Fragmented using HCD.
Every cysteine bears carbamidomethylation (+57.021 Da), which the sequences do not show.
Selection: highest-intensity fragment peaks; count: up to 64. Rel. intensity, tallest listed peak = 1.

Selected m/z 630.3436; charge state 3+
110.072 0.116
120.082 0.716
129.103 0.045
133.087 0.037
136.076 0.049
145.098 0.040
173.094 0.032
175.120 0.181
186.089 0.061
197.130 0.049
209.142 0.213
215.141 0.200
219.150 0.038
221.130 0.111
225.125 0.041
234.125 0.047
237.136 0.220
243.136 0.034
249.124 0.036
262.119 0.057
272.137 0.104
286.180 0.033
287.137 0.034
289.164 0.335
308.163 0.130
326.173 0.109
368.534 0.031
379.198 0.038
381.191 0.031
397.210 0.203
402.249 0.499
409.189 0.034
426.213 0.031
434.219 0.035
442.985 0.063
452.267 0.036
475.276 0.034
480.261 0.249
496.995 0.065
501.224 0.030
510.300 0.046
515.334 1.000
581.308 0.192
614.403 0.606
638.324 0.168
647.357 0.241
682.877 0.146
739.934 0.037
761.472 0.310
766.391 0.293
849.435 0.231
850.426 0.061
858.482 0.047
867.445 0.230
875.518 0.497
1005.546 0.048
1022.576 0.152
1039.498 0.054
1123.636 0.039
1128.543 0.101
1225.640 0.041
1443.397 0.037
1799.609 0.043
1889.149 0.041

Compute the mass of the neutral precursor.
1888.009 Da, i.e. (m/z − 1.00728) × 3.

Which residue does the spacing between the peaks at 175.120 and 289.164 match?
Measured gap 114.044 versus residue mass 114.043: a match to asparagine (N).

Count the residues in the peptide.
Its length is 17 residues.

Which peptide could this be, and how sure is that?
HVSGVTGQTFNFVLINR 99%

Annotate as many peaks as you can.
imm. H at 110.07, imm. F at 120.08, y1 at 175.12, int(GQ) at 186.09, a2 at 209.14, int(TF-CO) at 221.13, int(FN-CO) at 234.13, b2 at 237.14, int(TF) at 249.12, int(FN) at 262.12, y2-NH3 at 272.14, int(TGQ) at 287.14, y2 at 289.16, b4 at 381.19, y3 at 402.25, int(FNF) at 409.19, b9++ at 434.22, a5 at 452.27, b5 at 480.26, y4 at 515.33, b6 at 581.31, y5 at 614.40, b7 at 638.32, y6 at 761.47, b8 at 766.39, b9-H2O at 849.44, y7-NH3 at 858.48, b9 at 867.45, y7 at 875.52, y9 at 1123.64, b11 at 1128.54

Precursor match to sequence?
The calculated value is m/z 630.3391, and the resulting error is +7.1 ppm.

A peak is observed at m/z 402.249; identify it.
The ion at m/z 402.249 is y3, corresponding to the last 3 residues (INR), charge 1+.

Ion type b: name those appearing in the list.
b2, b4, b5, b6, b7, b8, b9 and b11.